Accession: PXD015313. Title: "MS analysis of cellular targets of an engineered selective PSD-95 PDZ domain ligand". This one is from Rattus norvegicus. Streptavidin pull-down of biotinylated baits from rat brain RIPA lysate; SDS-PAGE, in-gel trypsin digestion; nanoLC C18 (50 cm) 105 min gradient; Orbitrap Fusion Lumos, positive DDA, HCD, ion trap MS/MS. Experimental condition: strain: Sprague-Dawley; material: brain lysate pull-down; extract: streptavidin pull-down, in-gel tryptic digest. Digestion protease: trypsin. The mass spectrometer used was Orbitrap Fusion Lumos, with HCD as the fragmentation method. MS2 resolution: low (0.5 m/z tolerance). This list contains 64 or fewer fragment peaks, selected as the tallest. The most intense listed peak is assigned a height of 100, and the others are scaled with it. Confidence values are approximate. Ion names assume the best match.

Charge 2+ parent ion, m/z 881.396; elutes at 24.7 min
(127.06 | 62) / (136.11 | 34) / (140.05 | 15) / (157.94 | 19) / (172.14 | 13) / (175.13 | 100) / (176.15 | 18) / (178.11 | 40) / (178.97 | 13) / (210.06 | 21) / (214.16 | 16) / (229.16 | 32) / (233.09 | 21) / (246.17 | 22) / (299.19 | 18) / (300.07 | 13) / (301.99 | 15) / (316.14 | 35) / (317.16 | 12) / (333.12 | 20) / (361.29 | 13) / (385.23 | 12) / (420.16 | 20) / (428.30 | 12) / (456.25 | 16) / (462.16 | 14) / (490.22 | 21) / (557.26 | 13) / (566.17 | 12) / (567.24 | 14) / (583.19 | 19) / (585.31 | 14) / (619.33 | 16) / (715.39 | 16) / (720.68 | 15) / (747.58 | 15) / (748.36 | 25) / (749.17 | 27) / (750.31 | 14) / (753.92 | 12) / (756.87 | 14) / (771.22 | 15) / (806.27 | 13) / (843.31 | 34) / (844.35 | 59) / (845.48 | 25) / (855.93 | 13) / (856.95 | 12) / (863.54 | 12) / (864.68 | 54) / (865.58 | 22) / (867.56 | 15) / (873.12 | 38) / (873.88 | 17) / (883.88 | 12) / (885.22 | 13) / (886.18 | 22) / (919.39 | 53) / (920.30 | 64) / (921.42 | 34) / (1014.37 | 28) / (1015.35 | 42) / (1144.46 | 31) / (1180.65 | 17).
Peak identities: imm(Y) = 136.11 | y1 = 175.13 | b1 = 214.16 | y2-NH3 = 229.16 | y2 = 246.17 | y3-NH3 = 316.14 | y3 or a2 = 333.12 | b2 = 361.29 | y4 = 420.16 | a3 = 462.16 | b3 = 490.22 | y5 = 583.19 | b4 = 619.33 | b5 = 748.36 | y7 = 843.31 | b7 = 919.39 | y9 = 1014.37
Matches:
* (+57.02)-RFEEEGNPYYSSAR | likely
* RFE(+57.02)EEGNPYYSSAR | unlikely
Precursor neutral mass: 1760.777 Da